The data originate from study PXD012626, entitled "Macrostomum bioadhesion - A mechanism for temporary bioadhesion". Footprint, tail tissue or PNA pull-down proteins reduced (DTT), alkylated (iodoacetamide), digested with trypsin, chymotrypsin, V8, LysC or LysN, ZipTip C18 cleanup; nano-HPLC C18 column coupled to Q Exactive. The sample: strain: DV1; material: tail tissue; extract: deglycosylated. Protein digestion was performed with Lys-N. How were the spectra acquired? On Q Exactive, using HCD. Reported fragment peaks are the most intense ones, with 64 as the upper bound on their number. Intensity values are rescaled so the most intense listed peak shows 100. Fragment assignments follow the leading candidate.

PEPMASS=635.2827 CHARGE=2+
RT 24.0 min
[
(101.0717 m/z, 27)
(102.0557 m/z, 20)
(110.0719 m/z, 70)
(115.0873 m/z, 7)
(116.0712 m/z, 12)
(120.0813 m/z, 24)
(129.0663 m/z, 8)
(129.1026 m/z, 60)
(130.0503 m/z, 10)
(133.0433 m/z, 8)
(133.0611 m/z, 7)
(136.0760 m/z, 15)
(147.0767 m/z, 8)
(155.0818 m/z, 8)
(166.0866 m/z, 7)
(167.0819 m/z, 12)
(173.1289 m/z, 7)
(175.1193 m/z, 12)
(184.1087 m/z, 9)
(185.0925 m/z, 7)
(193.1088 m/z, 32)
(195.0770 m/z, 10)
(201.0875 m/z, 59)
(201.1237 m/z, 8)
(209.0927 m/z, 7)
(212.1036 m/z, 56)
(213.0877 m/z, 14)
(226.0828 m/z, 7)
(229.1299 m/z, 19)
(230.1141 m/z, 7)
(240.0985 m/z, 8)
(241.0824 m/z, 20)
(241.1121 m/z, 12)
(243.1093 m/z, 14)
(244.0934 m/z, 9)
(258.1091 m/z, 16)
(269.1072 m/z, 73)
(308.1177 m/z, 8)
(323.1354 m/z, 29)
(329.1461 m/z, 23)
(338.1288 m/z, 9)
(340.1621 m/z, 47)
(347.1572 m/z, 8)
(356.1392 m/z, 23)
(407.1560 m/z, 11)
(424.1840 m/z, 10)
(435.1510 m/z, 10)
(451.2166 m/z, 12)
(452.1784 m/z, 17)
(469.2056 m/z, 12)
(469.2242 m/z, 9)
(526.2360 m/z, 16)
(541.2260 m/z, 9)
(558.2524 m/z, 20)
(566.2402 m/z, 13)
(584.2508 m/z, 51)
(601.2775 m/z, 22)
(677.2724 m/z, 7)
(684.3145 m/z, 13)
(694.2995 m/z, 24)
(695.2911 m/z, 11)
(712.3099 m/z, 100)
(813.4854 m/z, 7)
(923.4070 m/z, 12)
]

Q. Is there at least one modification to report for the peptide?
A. No modification to report.

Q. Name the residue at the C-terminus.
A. Alanine, i.e. A.

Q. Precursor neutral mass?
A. 1268.551 Da [(m/z − 1.00728) × 2].

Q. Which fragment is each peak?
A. 101.0717 -> Imm-Q | 102.0557 -> Imm-E | 110.0719 -> Imm-H | 173.1289 -> int(SI-CO) | 184.1087 -> int(PN-CO) | 201.0875 -> y2-H2O+ | 201.1237 -> int(SI) | 212.1036 -> int(PN) | 230.1141 -> int(QE-CO) | 240.0985 -> int(QE-H2O) | 241.1121 -> a2+ | 243.1093 -> int(NQ) | 244.0934 -> int(DQ) | 258.1091 -> int(QE) | 269.1072 -> b2+ | 329.1461 -> y3-H2O+ | 338.1288 -> b3-H2O+ | 340.1621 -> int(QPN) | 347.1572 -> y3+ | 356.1392 -> b3+ | 451.2166 -> b4-H2O+ | 469.2056 -> int(PNQE) | 469.2242 -> b4+ | 526.2360 -> b9++ | 541.2260 -> y5-NH3+ | 558.2524 -> y5+ | 566.2402 -> b5-H2O+ | 584.2508 -> b5+ | 684.3145 -> a6+ | 694.2995 -> b6-H2O+ | 712.3099 -> b6+ | 923.4070 -> b8+

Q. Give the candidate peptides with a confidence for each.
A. HMSIDQPNQEA
Estimated probability: 0.99

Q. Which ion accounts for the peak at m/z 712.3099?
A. The peak at m/z 712.3099 is b6+: the first 6 residues (HMSIDQ), charge 1+.